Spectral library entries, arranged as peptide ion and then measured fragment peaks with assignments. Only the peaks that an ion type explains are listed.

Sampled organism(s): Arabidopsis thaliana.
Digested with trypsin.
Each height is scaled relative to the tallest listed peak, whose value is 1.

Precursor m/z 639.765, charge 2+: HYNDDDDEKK
[147.113,0.193] = y_1
[273.135,0.896] = a_2
[275.209,0.274] = y_2
[301.130,0.857] = b_2
[386.241,0.107] = y_3-H2O
[397.161,0.108] = b_3-H2O
[404.252,0.254] = y_3
[415.174,0.070] = b_3
[519.278,0.188] = y_4
[530.202,0.175] = b_4
[634.300,0.106] = y_5
[645.230,0.097] = b_5
[749.336,0.110] = y_6
[760.252,0.182] = b_6
[864.364,0.100] = y_7
[875.280,0.573] = b_7
[961.380,0.076] = y_8-NH3
[978.403,1.000] = y_8
[1004.326,0.627] = b_8
[1132.421,0.171] = b_9
[1141.471,0.960] = y_9
P(correct): 99%

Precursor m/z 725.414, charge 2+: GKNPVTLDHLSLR
[168.113,0.012] = b_2-H2O
[169.096,0.015] = b_2-NH3
[169.133,0.051] = PV-CO internal
[175.119,0.051] = y_1
[186.123,0.232] = b_2
[197.128,0.038] = PV internal
[201.123,0.017] = VT internal
[212.103,0.033] = NP internal
[272.171,0.037] = a_3
[282.155,0.064] = b_3-H2O
[283.139,0.112] = b_3-NH3
[298.175,0.010] = PVT internal
[300.165,0.196] = b_3
[311.171,0.038] = NPV internal
[375.234,0.052] = y_3
[477.768,0.029] = y_8^2+
[488.318,0.034] = y_4
[496.286,0.016] = b_5
[575.831,0.273] = y_10^2+
[608.345,0.011] = y_5-NH3
[625.376,0.313] = y_5
[632.851,0.185] = y_11^2+
[716.898,0.077] = precursor-NH3^2+
[740.404,0.131] = y_6
[853.485,0.160] = y_7
[954.534,0.456] = y_8
[1053.609,0.133] = y_9
[1132.639,0.027] = y_10-H2O
[1150.653,1.000] = y_10
[1264.696,0.172] = y_11
P(correct): 99%